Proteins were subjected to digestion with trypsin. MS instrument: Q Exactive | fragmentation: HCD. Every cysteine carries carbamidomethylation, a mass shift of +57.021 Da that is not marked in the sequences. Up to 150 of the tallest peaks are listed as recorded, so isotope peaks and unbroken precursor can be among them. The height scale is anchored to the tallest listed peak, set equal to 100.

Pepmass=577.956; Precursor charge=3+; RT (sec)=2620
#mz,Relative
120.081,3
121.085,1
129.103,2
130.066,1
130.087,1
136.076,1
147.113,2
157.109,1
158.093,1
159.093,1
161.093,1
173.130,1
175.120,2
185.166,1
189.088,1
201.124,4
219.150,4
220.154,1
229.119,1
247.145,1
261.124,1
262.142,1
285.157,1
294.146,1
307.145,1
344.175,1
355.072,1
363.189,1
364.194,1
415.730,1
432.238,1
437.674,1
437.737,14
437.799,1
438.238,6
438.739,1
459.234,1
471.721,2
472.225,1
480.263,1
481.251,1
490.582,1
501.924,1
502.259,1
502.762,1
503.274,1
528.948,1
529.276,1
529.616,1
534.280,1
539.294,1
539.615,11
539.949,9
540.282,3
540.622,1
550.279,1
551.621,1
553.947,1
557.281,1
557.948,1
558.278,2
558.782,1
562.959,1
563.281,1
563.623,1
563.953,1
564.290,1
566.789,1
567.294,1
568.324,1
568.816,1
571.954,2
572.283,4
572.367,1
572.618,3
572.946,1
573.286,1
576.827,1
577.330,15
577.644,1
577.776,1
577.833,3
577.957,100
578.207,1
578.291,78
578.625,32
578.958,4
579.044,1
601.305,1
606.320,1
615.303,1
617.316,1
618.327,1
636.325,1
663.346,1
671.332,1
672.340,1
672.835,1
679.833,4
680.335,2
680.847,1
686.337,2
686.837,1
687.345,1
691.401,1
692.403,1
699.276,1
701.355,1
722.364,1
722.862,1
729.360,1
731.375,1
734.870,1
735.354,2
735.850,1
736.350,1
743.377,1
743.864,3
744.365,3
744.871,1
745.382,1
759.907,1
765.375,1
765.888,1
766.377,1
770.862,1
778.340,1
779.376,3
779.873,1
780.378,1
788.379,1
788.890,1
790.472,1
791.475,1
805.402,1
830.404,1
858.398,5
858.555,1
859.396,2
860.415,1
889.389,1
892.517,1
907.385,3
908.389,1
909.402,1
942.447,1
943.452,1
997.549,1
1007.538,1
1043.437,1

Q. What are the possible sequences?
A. DLQSREETRNAAWR
Estimated probability: 99%

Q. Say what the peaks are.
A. 157.109 y1-H2O, 158.093 y1-NH3, 159.093 immonium W, 175.120 y1, 201.124 a2, 229.119 b2, 344.175 y2-NH3, 432.238 y3, 437.737 y7++, 438.238 y7++ M+1, 438.739 y7++ M+2, 459.234 y11+++, 501.924 y12+++, 502.259 y8++, 502.762 y8++ M+1, 503.274 y4, 539.615 y13+++, 539.949 y13+++ M+1, 540.282 y13+++ M+2, 558.278 b9++, 558.782 b9++ M+1, 571.954 parent-H2O+++, 572.283 parent-NH3+++, 572.618 parent-NH3+++ M+1, 577.957 parent+++, 578.291 parent+++ M+1, 578.625 parent+++ M+2, 578.958 parent+++ M+3, 615.303 b10++, 617.316 y5, 679.833 y11-NH3++, 680.335 y11-NH3++ M+1, 686.337 b12++, 686.837 b12++ M+1, 687.345 b12++ M+2, 701.355 a6, 729.360 b6, 743.377 y12-H2O++, 743.864 y12-NH3++, 744.365 y12-NH3++ M+1, 744.871 y12-NH3++ M+2, 770.862 b13-NH3++, 779.376 b13++, 779.873 b13++ M+1, 780.378 b13++ M+2, 830.404 a7, 858.398 b7, 859.396 b7 M+1